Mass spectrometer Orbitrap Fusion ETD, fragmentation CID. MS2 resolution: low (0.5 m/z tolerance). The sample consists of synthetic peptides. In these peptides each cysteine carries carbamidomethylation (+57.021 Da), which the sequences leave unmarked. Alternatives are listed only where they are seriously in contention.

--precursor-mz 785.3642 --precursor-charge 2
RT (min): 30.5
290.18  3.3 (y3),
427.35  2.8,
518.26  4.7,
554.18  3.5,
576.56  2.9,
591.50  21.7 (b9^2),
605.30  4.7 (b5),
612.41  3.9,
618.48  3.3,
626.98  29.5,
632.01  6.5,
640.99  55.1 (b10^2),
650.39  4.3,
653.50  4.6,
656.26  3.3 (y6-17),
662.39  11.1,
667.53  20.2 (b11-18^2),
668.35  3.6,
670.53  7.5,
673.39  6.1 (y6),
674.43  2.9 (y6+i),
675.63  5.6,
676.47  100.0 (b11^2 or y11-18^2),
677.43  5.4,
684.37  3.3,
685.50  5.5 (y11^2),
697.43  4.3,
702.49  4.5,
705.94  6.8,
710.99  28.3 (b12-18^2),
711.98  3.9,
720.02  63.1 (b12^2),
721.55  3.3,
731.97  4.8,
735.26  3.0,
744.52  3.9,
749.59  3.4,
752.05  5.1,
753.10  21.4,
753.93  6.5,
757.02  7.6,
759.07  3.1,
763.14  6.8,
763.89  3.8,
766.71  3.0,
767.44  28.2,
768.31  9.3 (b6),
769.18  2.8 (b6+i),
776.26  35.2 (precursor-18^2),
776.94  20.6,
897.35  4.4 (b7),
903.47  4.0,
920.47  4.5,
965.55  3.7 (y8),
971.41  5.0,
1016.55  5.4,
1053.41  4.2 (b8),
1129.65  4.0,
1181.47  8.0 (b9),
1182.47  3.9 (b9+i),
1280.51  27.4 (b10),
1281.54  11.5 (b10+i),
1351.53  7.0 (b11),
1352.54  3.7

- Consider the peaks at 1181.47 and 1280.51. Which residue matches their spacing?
  The gap amounts to 99.04; the matching residue is valine (V) at residue mass 99.07.

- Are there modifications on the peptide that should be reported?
  Yes. Modification(s): oxidation on M4.

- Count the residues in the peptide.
  Peptide length = 13 residues.

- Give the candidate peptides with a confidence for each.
  AEQM(ox)EYERQVASL
Confidence: 99%

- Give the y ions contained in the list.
  y3, y6, y8 and y11.

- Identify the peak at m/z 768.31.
  m/z 768.31 corresponds to b6, i.e. the first 6 residues (AEQMEY), charge 1+.

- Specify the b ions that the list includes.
  b5, b6, b7, b8, b9, b10, b11 and b12.